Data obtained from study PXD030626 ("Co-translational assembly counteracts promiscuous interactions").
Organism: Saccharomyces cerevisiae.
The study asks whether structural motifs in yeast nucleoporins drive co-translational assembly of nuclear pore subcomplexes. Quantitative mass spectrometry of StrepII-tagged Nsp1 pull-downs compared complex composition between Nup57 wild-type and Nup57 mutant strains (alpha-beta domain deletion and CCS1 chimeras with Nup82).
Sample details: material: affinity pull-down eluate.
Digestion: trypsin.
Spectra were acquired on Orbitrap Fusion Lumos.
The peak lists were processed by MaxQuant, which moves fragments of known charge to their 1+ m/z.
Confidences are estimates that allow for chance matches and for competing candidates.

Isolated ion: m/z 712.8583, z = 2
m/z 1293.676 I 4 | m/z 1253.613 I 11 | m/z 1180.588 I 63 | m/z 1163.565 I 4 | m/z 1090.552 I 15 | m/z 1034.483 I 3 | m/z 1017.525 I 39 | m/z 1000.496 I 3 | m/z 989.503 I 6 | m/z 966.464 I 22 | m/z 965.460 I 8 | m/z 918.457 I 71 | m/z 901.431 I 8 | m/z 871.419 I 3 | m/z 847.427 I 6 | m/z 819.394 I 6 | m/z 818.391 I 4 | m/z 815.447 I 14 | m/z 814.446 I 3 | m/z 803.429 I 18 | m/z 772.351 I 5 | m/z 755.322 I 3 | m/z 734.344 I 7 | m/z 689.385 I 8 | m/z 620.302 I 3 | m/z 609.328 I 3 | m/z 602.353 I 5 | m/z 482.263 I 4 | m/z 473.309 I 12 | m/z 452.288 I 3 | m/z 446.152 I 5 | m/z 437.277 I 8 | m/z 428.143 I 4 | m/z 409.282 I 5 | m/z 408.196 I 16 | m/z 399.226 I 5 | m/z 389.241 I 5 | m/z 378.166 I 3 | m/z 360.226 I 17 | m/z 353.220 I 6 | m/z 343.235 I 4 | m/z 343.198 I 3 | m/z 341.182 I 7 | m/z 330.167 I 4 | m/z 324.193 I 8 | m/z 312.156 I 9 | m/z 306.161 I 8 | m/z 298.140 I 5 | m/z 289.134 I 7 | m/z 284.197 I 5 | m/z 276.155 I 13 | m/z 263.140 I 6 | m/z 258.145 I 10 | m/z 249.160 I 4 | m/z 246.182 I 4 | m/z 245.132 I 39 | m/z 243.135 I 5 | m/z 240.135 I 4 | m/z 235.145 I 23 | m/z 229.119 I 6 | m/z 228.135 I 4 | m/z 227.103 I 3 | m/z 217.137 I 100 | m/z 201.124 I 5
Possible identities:
1) MIYVDNSEINVK - secure
Formula: C62H101N15O21S | Explained intensity: 65% | From protein: Transcriptional regulatory protein UME1 (UME1, Q03010) | Residues: 133-144 | Protein's organism: Saccharomyces cerevisiae | Observed mass: 1423.702 Da | Order taken from the database: V11-K12
Assignments: 217.137 is a2, 918.457 is y8, 1180.588 is y10, 1017.525 is y9, 245.132 is b2, 235.145 is int YV-28, 803.429 is y7, 360.226 is y3, 408.196 is b3, 473.309 is y4, 312.156 is int SEI-18, 689.385 is y6, 901.431 is y8-17, 263.140 is int YV, 243.135 is int EI, 602.353 is y5, 446.152 is int DNSE, 1163.565 is y10-17, 228.135 is int IN, 246.182 is y2, 330.167 is int SEI, 1293.676 is y11, 343.198 is y3-17, 1000.496 is y9-17, 378.166 is int YVD